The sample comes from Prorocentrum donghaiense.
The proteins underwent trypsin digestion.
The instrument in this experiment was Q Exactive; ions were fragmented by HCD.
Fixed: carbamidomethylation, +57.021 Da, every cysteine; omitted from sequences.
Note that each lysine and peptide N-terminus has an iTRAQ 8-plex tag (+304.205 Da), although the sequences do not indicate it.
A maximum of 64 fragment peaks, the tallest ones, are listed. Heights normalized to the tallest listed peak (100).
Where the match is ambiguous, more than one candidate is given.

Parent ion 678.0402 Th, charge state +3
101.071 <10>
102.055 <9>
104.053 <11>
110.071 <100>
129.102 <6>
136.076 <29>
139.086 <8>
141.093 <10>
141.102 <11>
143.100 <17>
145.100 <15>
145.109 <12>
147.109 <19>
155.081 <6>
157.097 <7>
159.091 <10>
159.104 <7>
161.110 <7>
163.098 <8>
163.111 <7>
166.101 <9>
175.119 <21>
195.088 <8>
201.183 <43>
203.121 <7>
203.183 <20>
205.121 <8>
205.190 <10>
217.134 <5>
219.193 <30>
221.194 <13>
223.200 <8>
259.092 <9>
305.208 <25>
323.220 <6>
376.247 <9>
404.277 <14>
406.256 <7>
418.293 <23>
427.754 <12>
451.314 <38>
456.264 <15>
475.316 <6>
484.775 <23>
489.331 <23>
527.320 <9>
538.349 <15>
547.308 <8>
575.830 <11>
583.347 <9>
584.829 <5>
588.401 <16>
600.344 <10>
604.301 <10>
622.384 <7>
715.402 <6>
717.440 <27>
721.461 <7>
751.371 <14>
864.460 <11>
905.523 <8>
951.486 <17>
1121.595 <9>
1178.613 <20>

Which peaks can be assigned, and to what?
110.071 imm. H
717.440 b4
489.331 b2
418.293 b1
484.775 b7 2+
175.119 y1
1178.613 y12
951.486 y9
588.401 b3
456.264 b6 2+
751.371 y7
427.754 b5 2+
864.460 y8
575.830 b9-H2O 2+
604.301 y6
102.055 imm. E
1121.595 y11
584.829 b9 2+

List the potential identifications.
{"LAVEHGGLSLFSGVGER": "99%"}

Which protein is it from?
H(+)-transporting two-sector ATPase (atpB, A8CCZ5, Prorocentrum micans), residues 9 to 25.

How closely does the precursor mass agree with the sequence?
Theoretical m/z 678.0425; mass error -3.4 ppm.